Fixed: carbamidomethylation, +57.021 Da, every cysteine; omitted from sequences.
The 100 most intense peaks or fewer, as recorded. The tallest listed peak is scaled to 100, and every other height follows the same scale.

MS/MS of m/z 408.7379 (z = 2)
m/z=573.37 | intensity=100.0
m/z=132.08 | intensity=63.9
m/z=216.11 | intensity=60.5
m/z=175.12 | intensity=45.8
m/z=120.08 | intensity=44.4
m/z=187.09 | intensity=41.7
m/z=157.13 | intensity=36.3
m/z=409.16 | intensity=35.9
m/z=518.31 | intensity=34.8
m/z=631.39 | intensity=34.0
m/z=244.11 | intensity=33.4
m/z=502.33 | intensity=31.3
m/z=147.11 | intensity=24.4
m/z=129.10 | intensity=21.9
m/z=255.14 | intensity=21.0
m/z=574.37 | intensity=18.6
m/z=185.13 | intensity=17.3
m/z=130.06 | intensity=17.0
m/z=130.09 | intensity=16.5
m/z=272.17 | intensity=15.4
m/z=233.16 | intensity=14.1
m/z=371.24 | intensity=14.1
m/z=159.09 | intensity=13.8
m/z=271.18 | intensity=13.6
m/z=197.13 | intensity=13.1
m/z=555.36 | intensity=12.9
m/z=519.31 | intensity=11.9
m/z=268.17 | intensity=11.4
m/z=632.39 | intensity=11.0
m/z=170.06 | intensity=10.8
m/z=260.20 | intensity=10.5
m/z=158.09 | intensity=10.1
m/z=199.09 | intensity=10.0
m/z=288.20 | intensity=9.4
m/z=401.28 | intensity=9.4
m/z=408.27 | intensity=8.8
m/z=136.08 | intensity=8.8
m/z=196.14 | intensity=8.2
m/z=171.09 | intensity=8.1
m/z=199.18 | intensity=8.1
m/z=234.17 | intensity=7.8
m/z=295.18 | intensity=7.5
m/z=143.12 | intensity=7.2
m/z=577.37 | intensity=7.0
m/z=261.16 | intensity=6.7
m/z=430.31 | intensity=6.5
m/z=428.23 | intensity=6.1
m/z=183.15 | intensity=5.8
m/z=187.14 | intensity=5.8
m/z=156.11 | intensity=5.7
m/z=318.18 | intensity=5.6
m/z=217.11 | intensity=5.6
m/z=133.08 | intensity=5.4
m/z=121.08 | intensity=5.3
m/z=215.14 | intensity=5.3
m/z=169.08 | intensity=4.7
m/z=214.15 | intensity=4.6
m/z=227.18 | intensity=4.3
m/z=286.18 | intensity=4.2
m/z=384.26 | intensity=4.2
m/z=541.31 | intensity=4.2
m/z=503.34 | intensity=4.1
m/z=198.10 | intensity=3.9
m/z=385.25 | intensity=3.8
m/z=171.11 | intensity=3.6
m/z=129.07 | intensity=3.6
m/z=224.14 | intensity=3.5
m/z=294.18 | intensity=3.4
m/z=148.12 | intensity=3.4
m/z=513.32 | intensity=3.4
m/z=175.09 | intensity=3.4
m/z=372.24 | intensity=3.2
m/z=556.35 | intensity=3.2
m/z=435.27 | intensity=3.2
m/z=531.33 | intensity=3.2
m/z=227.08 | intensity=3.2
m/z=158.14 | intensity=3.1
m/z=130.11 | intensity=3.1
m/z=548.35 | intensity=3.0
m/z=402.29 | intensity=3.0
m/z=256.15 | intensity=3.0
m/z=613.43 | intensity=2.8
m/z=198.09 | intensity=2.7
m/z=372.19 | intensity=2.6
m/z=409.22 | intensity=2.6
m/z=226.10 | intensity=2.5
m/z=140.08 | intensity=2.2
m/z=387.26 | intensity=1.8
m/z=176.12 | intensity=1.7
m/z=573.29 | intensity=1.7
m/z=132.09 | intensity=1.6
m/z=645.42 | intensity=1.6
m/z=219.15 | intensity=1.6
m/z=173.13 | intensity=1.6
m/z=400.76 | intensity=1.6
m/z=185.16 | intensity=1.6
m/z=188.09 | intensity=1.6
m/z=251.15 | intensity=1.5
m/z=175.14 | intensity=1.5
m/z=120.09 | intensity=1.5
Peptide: GWATLLR
Match probability: 99%
Modifications: none
Molecular formula: C38H61N11O9
Cleavages seen: 5 of 6
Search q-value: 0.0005
Precursor neutral mass: 815.461 Da
Residues the ladder does not order: G1-W2
Marked peaks: 158.09 = y1-NH3; 159.09 = imm. W; 175.12 = y1; 176.12 = y1 isotope; 216.11 = a2; 217.11 = a2 isotope; 226.10 = b2-H2O; 244.11 = b2; 268.17 = internal-ATL-H2O; 271.18 = y2-NH3; 286.18 = internal-ATL; 288.20 = y2; 384.26 = y3-NH3; 401.28 = y3; 402.29 = y3 isotope; 502.33 = y4; 503.34 = y4 isotope; 555.36 = y5-H2O; 573.37 = y5; 574.37 = y5 isotope

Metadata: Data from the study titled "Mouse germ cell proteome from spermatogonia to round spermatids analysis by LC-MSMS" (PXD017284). Taxonomy: Mus musculus. Sample conditions: material: male germ cells; fraction: fraction 5. Digestion: trypsin. Spectra from Q Exactive HF, fragmentation method HCD.